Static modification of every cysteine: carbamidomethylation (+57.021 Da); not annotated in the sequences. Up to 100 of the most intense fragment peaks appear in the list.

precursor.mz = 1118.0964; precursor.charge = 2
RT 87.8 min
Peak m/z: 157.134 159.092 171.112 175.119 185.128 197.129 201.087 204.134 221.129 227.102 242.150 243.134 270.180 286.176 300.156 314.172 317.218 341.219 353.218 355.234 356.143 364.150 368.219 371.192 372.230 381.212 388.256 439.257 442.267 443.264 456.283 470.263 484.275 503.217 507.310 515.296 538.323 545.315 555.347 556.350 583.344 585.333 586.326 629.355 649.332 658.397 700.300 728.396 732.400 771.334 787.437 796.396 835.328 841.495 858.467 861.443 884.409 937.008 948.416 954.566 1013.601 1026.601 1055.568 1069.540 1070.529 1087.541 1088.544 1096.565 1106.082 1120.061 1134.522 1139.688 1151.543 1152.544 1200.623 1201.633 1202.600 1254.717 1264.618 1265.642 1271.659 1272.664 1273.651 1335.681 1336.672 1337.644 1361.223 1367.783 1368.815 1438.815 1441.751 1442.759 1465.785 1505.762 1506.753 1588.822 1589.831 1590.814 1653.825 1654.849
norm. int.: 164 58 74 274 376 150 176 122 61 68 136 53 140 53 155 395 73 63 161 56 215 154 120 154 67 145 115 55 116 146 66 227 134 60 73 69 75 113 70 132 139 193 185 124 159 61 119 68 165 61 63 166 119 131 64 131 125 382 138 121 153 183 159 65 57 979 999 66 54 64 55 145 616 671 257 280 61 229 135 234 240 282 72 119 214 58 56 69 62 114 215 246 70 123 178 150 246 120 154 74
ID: LAELGVFGLALPEEFGGM[Oxidation]ALGK
Conf.: good, 90%
Runners-up: none found
PTMs: oxidation on M18 | Molecular formula: C103H163N23O30S | Mass error: +5.6 ppm | Matched intensity: 46% | Protein: Acyl-CoA dehydrogenase domain-containing protein (HYPDE_23628, N0B796) | Position in protein: 213-234 | Measured neutral mass: 2234.178 Da
Assignments:
157.134: a2
185.128: b2
204.134: y2
286.176: a3
314.172: b3
317.218: y3
388.256: y4
456.283: a5
484.275: b5
555.347: a6
583.344: b6
585.333: y7-CH4SO
649.332: y7
732.400: y8-CH4SO
787.437: b8
796.396: y8
861.443: y9-CH4SO
1087.541: y11-CH4SO
1088.544: y11-CH4SO M+1
1134.522: y11-NH3
1151.543: y11
1152.544: y11 M+1
1200.623: y12-CH4SO
1201.633: y12-CH4SO M+1
1264.618: y12
1271.659: y13-CH4SO
1272.664: y13-CH4SO M+1
1505.762: y15
1506.753: y15 M+1

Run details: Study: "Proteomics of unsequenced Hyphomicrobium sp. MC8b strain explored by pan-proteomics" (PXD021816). Species of origin: Hyphomicrobium sp. MC8b. Sample details: strain: MC8b; material: cells; medium: mineral minimal medium; time: exponential phase; genome: PRJEB40967. Enzyme: trypsin. Spectra were acquired on Q Exactive HF.